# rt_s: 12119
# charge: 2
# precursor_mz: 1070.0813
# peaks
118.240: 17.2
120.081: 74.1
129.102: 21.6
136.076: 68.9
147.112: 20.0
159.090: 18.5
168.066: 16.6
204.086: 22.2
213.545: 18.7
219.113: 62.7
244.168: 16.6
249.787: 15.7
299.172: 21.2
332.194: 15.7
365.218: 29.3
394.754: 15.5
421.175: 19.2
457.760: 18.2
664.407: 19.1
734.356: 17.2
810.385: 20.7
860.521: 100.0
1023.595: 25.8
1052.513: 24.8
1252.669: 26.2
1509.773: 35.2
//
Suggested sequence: FALQGLEQGATYPVSLVAFK
ID confidence: 0.90
Mods: none
Formula: C101H155N23O28
Cleavages seen: 9 of 19
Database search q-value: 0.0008
Protein's organism: Homo sapiens
Observed mass: 2138.148 Da
Stretches of unproven order: F1-A2, Q4-L6, E7-Q8, G9-T11, P13-V14, S15-V17, A18-F19
Assigned peaks: {"y8": 860.52, "F immonium": 120.08, "Y immonium": 136.08, "b2": 219.11, "y14": 1509.77, "y3": 365.22, "y12": 1252.67, "y9": 1023.60, "y1-H2O": 129.10, "internal LQG": 299.17, "y1": 147.11, "y6": 664.41, "b3": 332.19}

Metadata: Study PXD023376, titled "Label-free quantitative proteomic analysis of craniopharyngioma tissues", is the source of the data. The analysed material came from Homo sapiens. Experimental condition: material: tumor tissue; clinical group: adamantinomatous craniopharyngioma. Protease used: trypsin. For these measurements the instrument was Q Exactive Plus and fragmentation was done by HCD.